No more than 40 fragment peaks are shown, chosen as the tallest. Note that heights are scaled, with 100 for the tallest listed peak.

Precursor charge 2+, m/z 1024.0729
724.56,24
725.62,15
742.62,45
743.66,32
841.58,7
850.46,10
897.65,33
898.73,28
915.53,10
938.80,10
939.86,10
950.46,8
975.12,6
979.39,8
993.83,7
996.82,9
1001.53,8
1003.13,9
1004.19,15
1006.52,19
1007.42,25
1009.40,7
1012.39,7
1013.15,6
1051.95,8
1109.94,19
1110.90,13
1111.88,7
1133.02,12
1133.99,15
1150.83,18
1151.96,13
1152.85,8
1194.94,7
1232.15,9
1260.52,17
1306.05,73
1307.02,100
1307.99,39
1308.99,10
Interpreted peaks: 897.65 [y8] | 996.82 [y9] | 1109.94 [y10] | 1306.05 [y12] | 742.62 [b7] | 938.80 [b9] | 1051.95 [b10] | 1150.83 [b11] | 724.56 [b7-H2O] | 1133.02 [b11-H2O] | 1110.90 [y10 iso1] | 1151.96 [b11 iso1]
Top hit: ELGIETVPVLVGPFTYLSL [doubtful]
Precursor neutral mass: 2046.131 Da

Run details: Species of origin: Selaginella moellendorffii. Conditions of this sample: run type: fraction series; material: green tissue; extract: native protein extract, size exclusion chromatography; fraction: SEC fraction 23. Proteins were cut into peptides with trypsin. MS used: Orbitrap Fusion Lumos. The fragment scans are low resolution (about ±0.5 m/z).